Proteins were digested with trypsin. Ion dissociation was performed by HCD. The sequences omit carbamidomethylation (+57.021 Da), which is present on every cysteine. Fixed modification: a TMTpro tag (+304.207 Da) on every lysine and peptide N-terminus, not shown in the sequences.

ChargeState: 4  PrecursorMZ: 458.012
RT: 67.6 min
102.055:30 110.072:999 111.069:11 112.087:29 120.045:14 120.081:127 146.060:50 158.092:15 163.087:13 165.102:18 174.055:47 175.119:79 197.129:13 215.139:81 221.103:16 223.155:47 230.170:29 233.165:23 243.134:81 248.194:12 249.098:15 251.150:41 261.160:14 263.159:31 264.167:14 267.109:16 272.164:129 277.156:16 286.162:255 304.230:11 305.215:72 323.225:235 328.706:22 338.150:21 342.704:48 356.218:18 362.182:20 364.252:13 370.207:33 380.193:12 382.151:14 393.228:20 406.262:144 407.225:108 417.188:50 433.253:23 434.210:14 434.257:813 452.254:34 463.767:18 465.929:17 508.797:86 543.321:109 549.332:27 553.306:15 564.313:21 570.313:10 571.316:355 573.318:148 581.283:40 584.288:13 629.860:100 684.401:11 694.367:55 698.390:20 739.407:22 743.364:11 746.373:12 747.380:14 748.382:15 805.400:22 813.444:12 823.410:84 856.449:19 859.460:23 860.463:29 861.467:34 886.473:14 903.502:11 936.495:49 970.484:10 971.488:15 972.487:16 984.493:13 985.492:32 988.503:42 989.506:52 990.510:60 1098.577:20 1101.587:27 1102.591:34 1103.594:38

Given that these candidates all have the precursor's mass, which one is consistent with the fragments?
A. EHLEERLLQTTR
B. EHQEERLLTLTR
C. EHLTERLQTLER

The answer is A. Matched b and y ions: 13 for A, 7 for B and 11 for C.

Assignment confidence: near certain
Annotated peaks: 102.055 (imm(E)) | 110.072 (imm(H)) | 112.087 (imm(R-NH3)) | 158.092 (y1-NH3) | 175.119 (y1) | 215.139 (LE-CO internal) | 223.155 (HL-CO internal) | 243.134 (LE internal) | 251.150 (HL internal) | 277.156 (b2-H2O(2+)) | 286.162 (b2(2+)) | 305.215 (tag ion) | 342.704 (b3(2+)) | 362.182 (HLE-H2O internal) | 380.193 (HLE internal) | 406.262 (a1) | 407.225 (b4(2+)) | 434.257 (b1) | 465.929 (y11(3+)) | 508.797 (y8(2+)) | 543.321 (a2) | 553.306 (b2-H2O) | 564.313 (y9-H2O(2+)) | 571.316 (b2) | 573.318 (y9(2+)) | 629.860 (y10(2+)) | 684.401 (b3) | 698.390 (y11(2+)) | 813.444 (b4)